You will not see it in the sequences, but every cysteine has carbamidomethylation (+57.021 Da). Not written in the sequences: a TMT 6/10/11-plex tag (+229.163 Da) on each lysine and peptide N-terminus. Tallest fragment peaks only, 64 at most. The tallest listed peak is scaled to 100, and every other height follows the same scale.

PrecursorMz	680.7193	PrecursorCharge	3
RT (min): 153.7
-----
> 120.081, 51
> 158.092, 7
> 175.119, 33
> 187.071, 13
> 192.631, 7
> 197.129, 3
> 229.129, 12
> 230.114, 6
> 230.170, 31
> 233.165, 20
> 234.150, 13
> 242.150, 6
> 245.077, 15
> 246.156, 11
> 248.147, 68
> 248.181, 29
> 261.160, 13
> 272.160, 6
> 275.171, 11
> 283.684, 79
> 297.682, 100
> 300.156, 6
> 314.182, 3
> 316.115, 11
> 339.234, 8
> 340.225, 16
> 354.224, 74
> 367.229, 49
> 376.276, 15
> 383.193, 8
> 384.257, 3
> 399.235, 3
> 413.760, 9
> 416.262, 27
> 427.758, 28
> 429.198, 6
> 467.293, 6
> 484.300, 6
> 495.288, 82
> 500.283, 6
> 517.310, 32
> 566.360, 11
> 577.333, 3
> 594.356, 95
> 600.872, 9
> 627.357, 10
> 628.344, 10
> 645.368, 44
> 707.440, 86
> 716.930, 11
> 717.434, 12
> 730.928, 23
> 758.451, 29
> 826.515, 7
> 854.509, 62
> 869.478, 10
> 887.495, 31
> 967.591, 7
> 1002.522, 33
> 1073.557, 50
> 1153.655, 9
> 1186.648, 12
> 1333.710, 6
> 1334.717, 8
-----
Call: HQVLFIADEIQTGLAR
Match probability: 99%
PTMs: only the fixed ones; Elemental formula: C89[13C]4H151N24[15N]O26; Monoisotopic mass: 2039.1367 Da; From protein: Ornithine aminotransferase, mitochondrial (OAT, P04181); Protein positions: 256-271; Species: Homo sapiens
Fragment assignments: imm. F = 120.081; y1-NH3 = 158.092; y1 = 175.119; AD internal = 187.071; y2-NH3 = 229.129; QT internal = 230.114; intact tag = 230.170; LF-CO internal = 233.165; IQ internal = 242.150; DE internal = 245.077; y2 = 246.156; b2++ = 248.147; LF internal = 261.160; TGL internal = 272.160; b3++ = 297.682; IAD internal = 300.156; y6-H2O++ = 314.182; ADE internal = 316.115; a1 = 339.234; b4++ = 354.224; b1 = 367.229; y4-NH3 = 399.235; y4 = 416.262; b5++ = 427.758; IADE internal = 429.198; a2 = 467.293; b6++ = 484.300; b2 = 495.288; y5-NH3 = 500.283; y5 = 517.310; a3 = 566.360; b8++ = 577.333; b3 = 594.356; y6-H2O = 627.357; y6-NH3 = 628.344; y6 = 645.368; b4 = 707.440; y7 = 758.451; a5 = 826.515; b5 = 854.509; y8-H2O = 869.478; y8 = 887.495; b6 = 967.591; y9 = 1002.522; y10 = 1073.557; b8 = 1153.655; y11 = 1186.648; y12 = 1333.710; y12 isotope = 1334.717

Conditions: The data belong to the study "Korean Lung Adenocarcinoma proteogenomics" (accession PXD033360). The material is from Homo sapiens. Sample conditions: material: lung tissue; clinical group: never-smoker lung adenocarcinoma without EGFR or ALK alteration; extract: tryptic peptides, high-pH reversed-phase fraction, global proteome; fraction: 5. The peptides result from digestion with trypsin. Spectra from Q Exactive, fragmentation method HCD.